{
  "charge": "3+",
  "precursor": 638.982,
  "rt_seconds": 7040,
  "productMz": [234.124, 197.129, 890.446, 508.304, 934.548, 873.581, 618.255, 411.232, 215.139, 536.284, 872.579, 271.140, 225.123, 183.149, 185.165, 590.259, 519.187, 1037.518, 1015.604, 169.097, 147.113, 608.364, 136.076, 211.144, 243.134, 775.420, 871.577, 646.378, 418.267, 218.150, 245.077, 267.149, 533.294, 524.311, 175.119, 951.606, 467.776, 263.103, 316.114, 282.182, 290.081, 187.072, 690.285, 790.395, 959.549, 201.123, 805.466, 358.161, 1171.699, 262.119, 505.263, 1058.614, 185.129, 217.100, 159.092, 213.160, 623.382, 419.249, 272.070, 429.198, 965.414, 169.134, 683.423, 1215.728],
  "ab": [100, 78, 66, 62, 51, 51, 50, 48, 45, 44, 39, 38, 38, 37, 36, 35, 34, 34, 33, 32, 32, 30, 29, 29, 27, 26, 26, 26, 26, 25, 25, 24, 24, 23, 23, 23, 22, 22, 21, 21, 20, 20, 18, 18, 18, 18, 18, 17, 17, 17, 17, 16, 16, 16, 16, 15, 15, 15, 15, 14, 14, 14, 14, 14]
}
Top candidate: QAAPC[Trioxidation]VLFFDELDSIAK
Match probability: 85%
Close rivals: nothing close
PTMs: trioxidation on C5
Molecular formula: C85H131N19O29S
Calculated mass: 1913.9081 Da
Species: Homo sapiens
Precursor neutral mass: 1913.924 Da
Peak assignments:
y1+: 147.113
y2-NH3+: 201.123
y2+: 218.150
y5++: 267.149
b3+: 271.140
int. DEL: 358.161
y4+: 418.267
b5+: 519.187
y5+: 533.294
a6+: 590.259
b6+: 618.255
y6+: 646.378
y7+: 775.420
y8+: 890.446
y9+: 1037.518

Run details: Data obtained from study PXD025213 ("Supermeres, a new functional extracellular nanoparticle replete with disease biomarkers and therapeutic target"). The material is from Homo sapiens. Digestion was done with trypsin. The instrument in this experiment was Q Exactive Plus; ions were fragmented by HCD.